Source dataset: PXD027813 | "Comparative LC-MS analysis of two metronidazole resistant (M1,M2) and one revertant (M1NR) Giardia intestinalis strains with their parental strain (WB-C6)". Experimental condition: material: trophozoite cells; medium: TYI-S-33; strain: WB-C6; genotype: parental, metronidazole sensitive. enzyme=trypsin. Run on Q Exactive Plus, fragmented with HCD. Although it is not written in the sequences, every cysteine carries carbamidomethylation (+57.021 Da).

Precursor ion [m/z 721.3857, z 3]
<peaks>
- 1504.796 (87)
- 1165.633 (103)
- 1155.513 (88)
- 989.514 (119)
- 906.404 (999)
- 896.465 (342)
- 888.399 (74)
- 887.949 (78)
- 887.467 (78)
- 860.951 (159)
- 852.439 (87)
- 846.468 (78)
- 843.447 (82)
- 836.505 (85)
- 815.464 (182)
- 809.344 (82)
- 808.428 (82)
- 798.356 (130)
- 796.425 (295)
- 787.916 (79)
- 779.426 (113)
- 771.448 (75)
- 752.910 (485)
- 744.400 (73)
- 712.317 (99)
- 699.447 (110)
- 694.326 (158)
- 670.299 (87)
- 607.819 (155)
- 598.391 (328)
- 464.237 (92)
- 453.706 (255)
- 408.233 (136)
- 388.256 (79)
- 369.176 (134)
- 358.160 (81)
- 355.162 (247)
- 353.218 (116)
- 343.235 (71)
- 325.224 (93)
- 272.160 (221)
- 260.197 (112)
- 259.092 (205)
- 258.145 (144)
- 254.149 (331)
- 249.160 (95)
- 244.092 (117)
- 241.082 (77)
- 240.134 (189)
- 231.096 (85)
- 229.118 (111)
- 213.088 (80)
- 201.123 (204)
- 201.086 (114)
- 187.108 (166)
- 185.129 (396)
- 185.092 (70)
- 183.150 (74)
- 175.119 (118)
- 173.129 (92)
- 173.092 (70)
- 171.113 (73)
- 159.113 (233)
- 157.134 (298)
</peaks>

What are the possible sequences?
1) LASVAESPLESNQHTPIQIK (confidence 99%)

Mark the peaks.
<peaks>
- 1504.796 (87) [y13]
- 1165.633 (103) [y10]
- 1155.513 (88) [?]
- 989.514 (119) [y18++]
- 906.404 (999) [?]
- 896.465 (342) [y16++]
- 888.399 (74) [?]
- 887.949 (78) [b17++]
- 887.467 (78) [y16-H2O++]
- 860.951 (159) [y15++]
- 852.439 (87) [y15-NH3++]
- 846.468 (78) [?]
- 843.447 (82) [?]
- 836.505 (85) [y7]
- 815.464 (182) [?]
- 809.344 (82) [?]
- 808.428 (82) [?]
- 798.356 (130) [?]
- 796.425 (295) [y14++]
- 787.916 (79) [y14-NH3++]
- 779.426 (113) [?]
- 771.448 (75) [?]
- 752.910 (485) [y13++]
- 744.400 (73) [y13-NH3++]
- 712.317 (99) [?]
- 699.447 (110) [y6]
- 694.326 (158) [?]
- 670.299 (87) [?]
- 607.819 (155) [?]
- 598.391 (328) [y5]
- 464.237 (92) [?]
- 453.706 (255) [?]
- 408.233 (136) [?]
- 388.256 (79) [y3]
- 369.176 (134) [?]
- 358.160 (81) [?]
- 355.162 (247) [?]
- 353.218 (116) [b4-H2O]
- 343.235 (71) [?]
- 325.224 (93) [?]
- 272.160 (221) [b3]
- 260.197 (112) [y2]
- 259.092 (205) [?]
- 258.145 (144) [internal ASV]
- 254.149 (331) [b3-H2O]
- 249.160 (95) [?]
- 244.092 (117) [?]
- 241.082 (77) [?]
- 240.134 (189) [internal ASV-H2O]
- 231.096 (85) [?]
- 229.118 (111) [?]
- 213.088 (80) [?]
- 201.123 (204) [?]
- 201.086 (114) [internal AE]
- 187.108 (166) [internal SV]
- 185.129 (396) [b2]
- 185.092 (70) [internal SP]
- 183.150 (74) [?]
- 175.119 (118) [?]
- 173.129 (92) [?]
- 173.092 (70) [internal AE-CO]
- 171.113 (73) [internal VA]
- 159.113 (233) [internal SV-CO]
- 157.134 (298) [a2]
</peaks>